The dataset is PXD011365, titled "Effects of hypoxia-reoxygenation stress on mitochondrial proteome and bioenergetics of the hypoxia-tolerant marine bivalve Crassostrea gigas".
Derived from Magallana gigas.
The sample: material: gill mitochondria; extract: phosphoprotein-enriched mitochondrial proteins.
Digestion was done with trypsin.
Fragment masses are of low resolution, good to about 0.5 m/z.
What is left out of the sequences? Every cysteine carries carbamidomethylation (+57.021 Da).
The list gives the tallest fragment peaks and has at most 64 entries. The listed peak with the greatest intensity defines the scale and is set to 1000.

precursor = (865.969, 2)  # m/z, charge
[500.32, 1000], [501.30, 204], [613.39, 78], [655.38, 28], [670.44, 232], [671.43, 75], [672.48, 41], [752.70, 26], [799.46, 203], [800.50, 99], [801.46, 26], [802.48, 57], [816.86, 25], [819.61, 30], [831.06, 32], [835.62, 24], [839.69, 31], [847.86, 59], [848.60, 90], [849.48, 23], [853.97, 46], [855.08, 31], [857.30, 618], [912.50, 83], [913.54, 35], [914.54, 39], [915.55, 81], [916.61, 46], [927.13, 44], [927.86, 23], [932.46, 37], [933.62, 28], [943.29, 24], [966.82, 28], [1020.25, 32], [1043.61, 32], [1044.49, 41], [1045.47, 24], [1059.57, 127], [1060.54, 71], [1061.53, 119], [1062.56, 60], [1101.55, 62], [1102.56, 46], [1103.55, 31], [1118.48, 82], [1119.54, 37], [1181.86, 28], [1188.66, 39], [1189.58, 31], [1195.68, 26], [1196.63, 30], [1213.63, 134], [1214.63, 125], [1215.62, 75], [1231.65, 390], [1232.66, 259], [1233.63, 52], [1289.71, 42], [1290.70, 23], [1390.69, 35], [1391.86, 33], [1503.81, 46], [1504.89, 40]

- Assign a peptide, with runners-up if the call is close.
  QVLTTEFIEGIPLDR - very high, 99%

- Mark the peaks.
  500.32 [y4] | 501.30 [y4 isotope] | 613.39 [y5] | 655.38 [b6-NH3] | 670.44 [y6] | 671.43 [y6 isotope] | 799.46 [y7] | 800.50 [y7 isotope] | 857.30 [p-H2O²⁺] | 912.50 [y8] | 913.54 [y8 isotope] | 914.54 [b8-H2O] | 915.55 [b8-NH3] | 916.61 [b8-NH3 isotope] | 932.46 [b8] | 933.62 [b8 isotope] | 1043.61 [b9-H2O] | 1044.49 [b9-NH3] | 1045.47 [b9-NH3 isotope] | 1059.57 [y9] | 1060.54 [y9 isotope] | 1061.53 [b9] | 1062.56 [b9 isotope] | 1101.55 [b10-NH3] | 1102.56 [b10-NH3 isotope] | 1118.48 [b10] | 1119.54 [b10 isotope] | 1188.66 [y10] | 1189.58 [y10 isotope] | 1213.63 [b11-H2O] | 1231.65 [b11] | 1232.66 [b11 isotope] | 1289.71 [y11] | 1290.70 [y11 isotope] | 1390.69 [y12] | 1391.86 [y12 isotope] | 1503.81 [y13] | 1504.89 [y13 isotope]